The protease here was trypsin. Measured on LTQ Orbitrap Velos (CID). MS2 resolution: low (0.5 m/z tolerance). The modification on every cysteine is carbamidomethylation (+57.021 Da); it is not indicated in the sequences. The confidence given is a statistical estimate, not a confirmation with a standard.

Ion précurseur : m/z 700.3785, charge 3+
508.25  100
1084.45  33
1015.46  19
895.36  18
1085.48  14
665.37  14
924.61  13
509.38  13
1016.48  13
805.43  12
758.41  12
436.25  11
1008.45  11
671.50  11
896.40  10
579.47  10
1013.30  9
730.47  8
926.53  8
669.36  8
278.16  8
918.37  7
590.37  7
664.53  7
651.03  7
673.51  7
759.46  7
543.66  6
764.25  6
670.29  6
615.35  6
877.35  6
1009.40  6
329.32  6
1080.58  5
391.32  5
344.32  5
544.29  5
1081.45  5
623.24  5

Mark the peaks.
y5 590.37 | y6^2+ +P 344.32 | y7 +A 758.41 | y8 +C 918.37 | y9 +P 1015.46 | y9^2+ 508.25 | y10^2+ +A 543.66 | b5 615.35 | b6 +D 730.47 | b8 +PV 926.53 | b9 +S 1013.30 | b10 +A 1084.45 | b12^2+ +PC 671.50 | b17^2+ 924.61 | y6-H2O 669.36 | y7 isotope 759.46 | y9 isotope 1016.48 | b10 isotope 1085.48

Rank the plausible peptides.
K(+8)TYITDPVSAPCAPPLQPK(+8)
Match confidence: high, 99%

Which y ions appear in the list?
y5, y6, y7, y8, y9 and y10.

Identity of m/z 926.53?
m/z 926.53 represents b8, namely the first 8 residues (KTYITDPV), charge 1+.

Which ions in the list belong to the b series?
b5, b6, b8, b9, b10, b12 and b17.